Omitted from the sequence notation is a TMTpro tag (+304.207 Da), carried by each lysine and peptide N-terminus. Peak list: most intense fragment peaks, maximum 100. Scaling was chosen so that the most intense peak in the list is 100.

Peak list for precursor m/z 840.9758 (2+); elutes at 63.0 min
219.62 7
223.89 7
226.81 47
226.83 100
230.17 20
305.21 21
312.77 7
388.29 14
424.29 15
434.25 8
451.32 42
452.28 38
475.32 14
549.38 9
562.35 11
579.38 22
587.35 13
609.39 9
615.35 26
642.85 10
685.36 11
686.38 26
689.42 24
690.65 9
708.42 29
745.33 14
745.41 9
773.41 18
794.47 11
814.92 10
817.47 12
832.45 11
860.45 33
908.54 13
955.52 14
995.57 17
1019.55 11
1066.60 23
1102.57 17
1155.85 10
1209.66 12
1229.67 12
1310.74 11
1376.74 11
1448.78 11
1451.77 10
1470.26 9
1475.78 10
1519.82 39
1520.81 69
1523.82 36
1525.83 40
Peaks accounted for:
y1 +K: 451.32
y2 +Q: 579.38
y3 +E: 708.42
y5 +SI: 908.54
y6 +S: 995.57
y7 +A: 1066.60
y8 +Y: 1229.67
b1 +F: 452.28
b2 +Y: 615.35
b3 +A: 686.38
b4 +S: 773.41
b5 +S: 860.45
b7 +IE: 1102.57
y2-NH3: 562.35
b6-H2O: 955.52
a1: 424.29
a2: 587.35
precursor-NH3++: 832.45
cleaved tag: 305.21
Interpretation: FYASSIEQK [confident]
Modifications: only the fixed ones
Formula: C65[13C]14H123N13[15N]4O22
Monoisotopic mass: 1679.9380 Da
Precursor error: -0.5 ppm
Intensity explained: 39%
Source protein: histidine kinase (kdpD, Q6MLZ7)
Protein's organism: Bdellovibrio bacteriovorus
Order not shown by the fragments: none

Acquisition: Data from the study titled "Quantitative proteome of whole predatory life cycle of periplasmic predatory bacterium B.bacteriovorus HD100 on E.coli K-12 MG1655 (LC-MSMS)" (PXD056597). Taxon: Bdellovibrio bacteriovorus HD100. Recorded for this sample: strain: HD100 and K-12 MG1655; material: cell pellet; genotype: wild type; medium: Ca/HEPES buffer. Proteins were cut into peptides with trypsin. Acquisition was done on Orbitrap Fusion Lumos.